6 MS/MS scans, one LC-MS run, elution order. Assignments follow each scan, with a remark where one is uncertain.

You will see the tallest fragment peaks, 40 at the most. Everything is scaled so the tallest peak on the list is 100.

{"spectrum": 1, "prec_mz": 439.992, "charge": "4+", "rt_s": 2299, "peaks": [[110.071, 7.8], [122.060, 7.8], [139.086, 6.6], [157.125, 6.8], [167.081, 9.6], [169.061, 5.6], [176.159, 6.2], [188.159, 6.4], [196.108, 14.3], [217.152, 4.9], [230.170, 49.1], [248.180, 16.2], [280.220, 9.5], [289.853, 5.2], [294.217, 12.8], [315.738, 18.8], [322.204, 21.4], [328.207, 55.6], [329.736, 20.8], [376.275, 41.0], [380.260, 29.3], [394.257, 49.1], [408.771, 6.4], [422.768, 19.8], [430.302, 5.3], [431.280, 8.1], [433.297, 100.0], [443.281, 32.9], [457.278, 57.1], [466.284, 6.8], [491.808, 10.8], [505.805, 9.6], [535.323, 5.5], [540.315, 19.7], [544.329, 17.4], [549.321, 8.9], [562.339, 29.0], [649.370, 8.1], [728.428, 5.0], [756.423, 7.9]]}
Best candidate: (tmt)-K(tmt)AEGS(ph)PSEGK(tmt) - secure
Molecular formula: C64[13C]12H129N15[15N]3O26P | Calculated monoisotopic mass: 1755.9377 Da | Organism: Homo sapiens
Peak labels:
| m/z | ion |
|---|---|
| 376.275 | y1 |
| 433.297 | y2 |
| 217.152 | y2++ |
| 562.339 | y3 |
| 649.370 | y4 |
| 294.217 | b1++ |
| 329.736 | b2++ |
| 394.257 | b3++ |
| 422.768 | b4++ |
| 544.329 | y3-H2O |
| 457.278 | b5-H3PO4++ |
| 505.805 | b6-H3PO4++ |
| 549.321 | b7-H3PO4++ |
| 230.170 | whole tag |

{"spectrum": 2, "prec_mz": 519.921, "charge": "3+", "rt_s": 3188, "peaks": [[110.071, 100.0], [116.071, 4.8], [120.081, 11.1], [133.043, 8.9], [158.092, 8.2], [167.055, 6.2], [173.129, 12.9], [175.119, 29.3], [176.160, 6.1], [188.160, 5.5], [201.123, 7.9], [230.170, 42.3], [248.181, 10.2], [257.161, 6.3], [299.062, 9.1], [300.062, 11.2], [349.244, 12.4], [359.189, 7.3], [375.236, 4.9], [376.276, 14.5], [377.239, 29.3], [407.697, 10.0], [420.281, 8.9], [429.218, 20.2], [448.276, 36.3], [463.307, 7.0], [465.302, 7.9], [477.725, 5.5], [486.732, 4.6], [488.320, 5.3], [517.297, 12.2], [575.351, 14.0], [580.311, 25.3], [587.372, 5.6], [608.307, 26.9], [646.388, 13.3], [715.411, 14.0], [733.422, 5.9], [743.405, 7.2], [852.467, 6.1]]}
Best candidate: (tmt)-FAC(cam)HS(ph)ASLTVR - secure
Molecular formula: C61[13C]4H106N18[15N]O21PS | Calculated monoisotopic mass: 1556.7374 Da | Organism: Homo sapiens
Peak labels:
| m/z | ion |
|---|---|
| 175.119 | y1 |
| 375.236 | y3 |
| 488.320 | y4 |
| 575.351 | y5 |
| 646.388 | y6 |
| 377.239 | b1 |
| 448.276 | b2 |
| 608.307 | b3 |
| 158.092 | y1-NH3 |
| 257.161 | y2-NH3 |
| 715.411 | y7-H3PO4 |
| 852.467 | y8-H3PO4 |
| 407.697 | b5-H3PO4++ |
| 486.732 | b7-H3PO4++ |
| 349.244 | a1 |
| 420.281 | a2 |
| 580.311 | a3 |
| 173.129 | int. SL-CO |
| 201.123 | int. SL |
| 110.071 | immonium H |
| 120.081 | immonium F |
| 133.043 | immonium C(cam) |
| 230.170 | whole tag |

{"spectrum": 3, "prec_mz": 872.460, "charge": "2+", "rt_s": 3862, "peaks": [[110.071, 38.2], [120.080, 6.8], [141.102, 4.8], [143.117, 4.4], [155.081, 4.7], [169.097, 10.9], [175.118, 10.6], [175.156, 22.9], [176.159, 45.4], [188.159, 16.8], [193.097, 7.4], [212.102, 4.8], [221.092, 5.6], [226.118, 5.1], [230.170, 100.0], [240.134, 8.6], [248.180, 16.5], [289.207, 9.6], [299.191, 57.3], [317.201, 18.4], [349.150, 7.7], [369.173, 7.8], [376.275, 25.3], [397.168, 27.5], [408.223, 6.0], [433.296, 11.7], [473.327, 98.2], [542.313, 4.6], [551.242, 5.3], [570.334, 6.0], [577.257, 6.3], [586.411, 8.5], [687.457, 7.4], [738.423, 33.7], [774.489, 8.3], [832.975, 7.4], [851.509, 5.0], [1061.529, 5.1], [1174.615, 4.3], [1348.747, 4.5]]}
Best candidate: (tmt)-S(ph)PGASNFSTLPK(tmt) - probable; (tmt)-SPGAS(ph)NFSTLPK(tmt) - outside chance
Molecular formula: C69[13C]8H125N16[15N]2O25P | Calculated monoisotopic mass: 1742.9010 Da | Organism: Homo sapiens
Peak labels (top candidate):
| m/z | ion |
|---|---|
| 376.275 | y1 |
| 473.327 | y2 |
| 586.411 | y3 |
| 687.457 | y4 |
| 774.489 | y5 |
| 397.168 | b1 |
| 551.242 | b3 |
| 369.173 | a1 |
| 226.118 | int. PGA |
| 349.150 | int. SNF |
| 120.080 | immonium F |
| 230.170 | whole tag |

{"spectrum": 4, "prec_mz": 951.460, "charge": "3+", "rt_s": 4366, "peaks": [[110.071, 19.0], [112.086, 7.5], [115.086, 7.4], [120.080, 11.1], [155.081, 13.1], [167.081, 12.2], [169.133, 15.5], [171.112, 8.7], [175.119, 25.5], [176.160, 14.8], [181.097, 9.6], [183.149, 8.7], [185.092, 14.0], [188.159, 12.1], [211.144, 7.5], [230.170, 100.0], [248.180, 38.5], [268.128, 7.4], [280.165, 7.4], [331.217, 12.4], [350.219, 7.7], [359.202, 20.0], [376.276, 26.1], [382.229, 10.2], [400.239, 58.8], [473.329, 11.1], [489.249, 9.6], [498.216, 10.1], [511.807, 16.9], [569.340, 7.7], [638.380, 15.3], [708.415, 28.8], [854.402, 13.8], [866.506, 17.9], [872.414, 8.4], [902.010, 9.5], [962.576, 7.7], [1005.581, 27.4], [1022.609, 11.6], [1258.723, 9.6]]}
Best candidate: (tmt)-TS(ph)PC(cam)QS(ph)PTISEGPVPSLPIRPSR - uncertain; (tmt)-TS(ph)PC(cam)QSPT(ph)ISEGPVPSLPIRPSR - outside chance; (tmt)-TS(ph)PC(cam)QSPTIS(ph)EGPVPSLPIRPSR - outside chance
Organism: Homo sapiens
Peak labels (top candidate):
| m/z | ion |
|---|---|
| 175.119 | y1 |
| 359.202 | y3 |
| 1022.609 | y9 |
| 511.807 | y9++ |
| 638.380 | y12++ |
| 902.010 | y17++ |
| 331.217 | b1 |
| 498.216 | b2 |
| 708.415 | y6-NH3 |
| 1005.581 | y9-NH3 |
| 1258.723 | y12-NH3 |
| 400.239 | b2-H3PO4 |
| 112.086 | immonium R-NH3 |
| 230.170 | whole tag |

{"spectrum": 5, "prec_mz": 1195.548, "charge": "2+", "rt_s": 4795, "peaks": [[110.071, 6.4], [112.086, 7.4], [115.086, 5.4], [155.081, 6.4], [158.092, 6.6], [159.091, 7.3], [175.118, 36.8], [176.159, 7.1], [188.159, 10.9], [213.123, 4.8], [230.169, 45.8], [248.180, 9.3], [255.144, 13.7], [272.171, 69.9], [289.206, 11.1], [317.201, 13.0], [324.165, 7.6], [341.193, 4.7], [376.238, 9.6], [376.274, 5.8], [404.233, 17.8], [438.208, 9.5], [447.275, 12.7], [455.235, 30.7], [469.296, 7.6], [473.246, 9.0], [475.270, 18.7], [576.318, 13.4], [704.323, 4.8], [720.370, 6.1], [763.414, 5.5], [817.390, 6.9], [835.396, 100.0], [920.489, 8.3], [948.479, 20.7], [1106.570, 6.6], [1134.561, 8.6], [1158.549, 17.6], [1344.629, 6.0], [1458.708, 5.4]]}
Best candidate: (tmt)-SSATSGDIWPGLSAYDNS(ph)PR - secure
Molecular formula: C97[13C]4H154N26[15N]O38P | Calculated monoisotopic mass: 2389.0790 Da | Organism: Homo sapiens
Peak labels:
| m/z | ion |
|---|---|
| 175.118 | y1 |
| 272.171 | y2 |
| 317.201 | b1 |
| 404.233 | b2 |
| 475.270 | b3 |
| 576.318 | b4 |
| 720.370 | b6 |
| 835.396 | b7 |
| 948.479 | b8 |
| 1134.561 | b9 |
| 158.092 | y1-NH3 |
| 255.144 | y2-NH3 |
| 341.193 | y3-H3PO4 |
| 455.235 | y4-H3PO4 |
| 1158.549 | y11-H3PO4 |
| 1344.629 | y12-H3PO4 |
| 817.390 | b7-H2O |
| 289.206 | a1 |
| 376.238 | a2 |
| 447.275 | a3 |
| 920.489 | a8 |
| 1106.570 | a9 |
| 155.081 | int. PG |
| 112.086 | immonium R-NH3 |
| 159.091 | immonium W |
| 230.169 | whole tag |

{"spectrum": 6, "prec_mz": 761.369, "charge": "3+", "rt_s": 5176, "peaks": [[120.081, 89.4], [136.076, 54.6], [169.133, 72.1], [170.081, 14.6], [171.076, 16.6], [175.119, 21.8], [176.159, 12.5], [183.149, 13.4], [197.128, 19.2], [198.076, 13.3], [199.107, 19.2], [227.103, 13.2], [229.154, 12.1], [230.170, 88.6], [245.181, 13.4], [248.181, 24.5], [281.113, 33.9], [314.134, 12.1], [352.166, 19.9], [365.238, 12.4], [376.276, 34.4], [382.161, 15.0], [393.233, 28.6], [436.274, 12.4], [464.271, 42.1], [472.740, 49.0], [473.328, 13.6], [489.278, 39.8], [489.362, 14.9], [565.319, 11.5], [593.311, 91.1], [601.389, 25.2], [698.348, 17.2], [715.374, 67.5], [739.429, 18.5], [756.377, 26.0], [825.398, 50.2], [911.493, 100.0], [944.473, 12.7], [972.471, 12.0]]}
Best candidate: (tmt)-YAEYS(ph)FTSLPVPESNLR - favoured; (tmt)-YAEYSFTS(ph)LPVPESNLR - outside chance; (tmt)-YAEYSFT(ph)SLPVPESNLR - outside chance
Organism: Homo sapiens
Peak labels (top candidate):
| m/z | ion |
|---|---|
| 175.119 | y1 |
| 489.278 | y4 |
| 715.374 | y6 |
| 911.493 | y8 |
| 393.233 | b1 |
| 464.271 | b2 |
| 593.311 | b3 |
| 756.377 | b4 |
| 698.348 | y6-NH3 |
| 825.398 | b5-H3PO4 |
| 972.471 | b6-H3PO4 |
| 365.238 | a1 |
| 436.274 | a2 |
| 565.319 | a3 |
| 169.133 | int. PV-CO |
| 197.128 | int. PV |
| 199.107 | int. PE-CO |
| 227.103 | int. PE |
| 314.134 | int. PES |
| 120.081 | immonium F |
| 136.076 | immonium Y |
| 230.170 | whole tag |

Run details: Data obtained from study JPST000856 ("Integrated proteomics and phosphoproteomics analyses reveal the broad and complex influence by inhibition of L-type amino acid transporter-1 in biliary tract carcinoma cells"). This one is from Homo sapiens. The proteins underwent trypsin digestion. Instrument = Q Exactive.